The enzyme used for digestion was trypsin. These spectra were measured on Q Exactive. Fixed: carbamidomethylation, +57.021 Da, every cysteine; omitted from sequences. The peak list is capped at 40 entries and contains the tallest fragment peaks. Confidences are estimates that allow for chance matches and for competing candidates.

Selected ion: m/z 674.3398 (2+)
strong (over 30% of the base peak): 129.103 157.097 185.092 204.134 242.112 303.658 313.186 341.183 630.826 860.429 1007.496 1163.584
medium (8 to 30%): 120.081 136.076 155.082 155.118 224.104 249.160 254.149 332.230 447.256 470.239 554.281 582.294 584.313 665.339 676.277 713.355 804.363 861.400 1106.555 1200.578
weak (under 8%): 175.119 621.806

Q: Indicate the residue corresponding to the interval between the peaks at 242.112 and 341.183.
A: The residue matching the gap of 99.071 is valine (V), residue mass 99.068.

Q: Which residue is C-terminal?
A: K = lysine.

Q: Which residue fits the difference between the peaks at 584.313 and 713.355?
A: The gap amounts to 129.042; the matching residue is glutamate (E) at residue mass 129.043.

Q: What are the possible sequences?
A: SPGVFFEHDKGK (confident, 99%)

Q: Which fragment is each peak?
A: 120.081: F immonium; 129.103: y1-18; 155.082: int PG; 157.097: a2; 185.092: b2; 204.134: y2; 224.104: b3-18; 242.112: b3; 254.149: int PGV; 313.186: a4; 332.230: y3; 341.183: b4; 447.256: y4; 470.239: b5-18; 582.294: y10^2; 584.313: y5; 621.806: y11-18^2; 630.826: y11^2; 665.339: precursor-18^2; 713.355: y6; 860.429: y7; 1007.496: y8; 1106.555: y9; 1163.584: y10

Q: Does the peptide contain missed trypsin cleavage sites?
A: Missed sites: 1, after K10.

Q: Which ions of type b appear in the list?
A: b2, b3 and b4.

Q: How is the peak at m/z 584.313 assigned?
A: At m/z 584.313 the ion is y5, which denotes the last 5 residues (HDKGK), charge 1+.

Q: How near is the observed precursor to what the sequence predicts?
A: The m/z should be 674.3382 in theory, so the error is +2.3 ppm.